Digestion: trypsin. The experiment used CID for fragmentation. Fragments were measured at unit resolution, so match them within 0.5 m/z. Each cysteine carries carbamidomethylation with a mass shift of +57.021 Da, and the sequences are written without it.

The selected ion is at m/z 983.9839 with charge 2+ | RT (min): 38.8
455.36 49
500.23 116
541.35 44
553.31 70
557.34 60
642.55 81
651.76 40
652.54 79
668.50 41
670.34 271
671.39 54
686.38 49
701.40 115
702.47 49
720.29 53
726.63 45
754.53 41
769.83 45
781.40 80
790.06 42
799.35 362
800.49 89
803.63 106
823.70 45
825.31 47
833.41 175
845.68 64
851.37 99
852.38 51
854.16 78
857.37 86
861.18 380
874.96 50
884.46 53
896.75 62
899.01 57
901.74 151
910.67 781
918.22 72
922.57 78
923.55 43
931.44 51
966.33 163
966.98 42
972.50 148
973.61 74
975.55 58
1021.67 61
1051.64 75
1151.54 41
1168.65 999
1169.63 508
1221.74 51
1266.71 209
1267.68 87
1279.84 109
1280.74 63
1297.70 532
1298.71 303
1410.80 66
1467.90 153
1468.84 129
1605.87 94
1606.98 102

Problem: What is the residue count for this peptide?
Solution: A total of 18 residues.

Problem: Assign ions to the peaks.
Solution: 500.23 b5; 557.34 b6; 642.55 a7; 670.34 b7; 671.39 b7 iso1; 701.40 y6; 702.47 y6 iso1; 781.40 b8-H2O; 799.35 b8; 800.49 b8 iso1; 803.63 b15^2; 857.37 y7; 861.18 b16^2; 899.01 y16^2; 910.67 b17^2; 972.50 y8; 973.61 y8 iso1; 1151.54 y10-NH3; 1168.65 y10; 1169.63 y10 iso1; 1266.71 b12; 1267.68 b12 iso1; 1297.70 y11; 1298.71 y11 iso1; 1410.80 y12; 1467.90 y13; 1468.84 y13 iso1; 1605.87 b15; 1606.98 b15 iso1

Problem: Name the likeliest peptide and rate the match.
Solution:
1) AVEEAGIEPVDRPEIDVE	99%

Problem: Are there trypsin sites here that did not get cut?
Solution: No missed sites.

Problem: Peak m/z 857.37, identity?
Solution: At m/z 857.37: y7, corresponding to the last 7 residues (RPEIDVE), charge 1+.

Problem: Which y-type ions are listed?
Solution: y6, y7, y8, y10, y11, y12, y13 and y16.